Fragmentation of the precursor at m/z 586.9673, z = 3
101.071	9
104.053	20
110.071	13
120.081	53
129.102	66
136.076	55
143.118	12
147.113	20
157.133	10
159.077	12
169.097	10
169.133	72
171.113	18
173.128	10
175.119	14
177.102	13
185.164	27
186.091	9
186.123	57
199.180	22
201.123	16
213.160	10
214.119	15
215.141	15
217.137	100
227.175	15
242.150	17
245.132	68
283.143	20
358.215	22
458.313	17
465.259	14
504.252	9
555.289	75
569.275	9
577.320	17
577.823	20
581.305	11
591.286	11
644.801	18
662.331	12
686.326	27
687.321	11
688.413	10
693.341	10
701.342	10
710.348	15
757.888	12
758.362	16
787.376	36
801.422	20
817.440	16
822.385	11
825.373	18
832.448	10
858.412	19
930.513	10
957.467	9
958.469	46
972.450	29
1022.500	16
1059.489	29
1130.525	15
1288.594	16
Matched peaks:
147.113: y1
555.289: y5
686.326: y6
787.376: y7
858.412: y8
972.450: y9
1059.489: y10
1130.525: y11
1288.594: y13
644.801: y13^2+
701.342: y14^2+
757.888: y15^2+
245.132: b2
358.215: b3
129.102: y1-H2O
177.102: y3-H2O^2+
217.137: a2
104.053: immonium M
110.071: immonium H
Best match: LMLLSAASNATMPSHSK
Conf.: 0.99
Other possibilities: nothing close
Modifications: none
Molecular formula: C74H127N21O24S2
Monoisotopic mass: 1757.8804 Da
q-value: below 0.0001

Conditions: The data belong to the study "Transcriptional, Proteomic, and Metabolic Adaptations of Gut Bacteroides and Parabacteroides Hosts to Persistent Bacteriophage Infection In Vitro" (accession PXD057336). Proteins were subjected to digestion with trypsin. MS/MS on Orbitrap Exploris 480, fragmentation by HCD.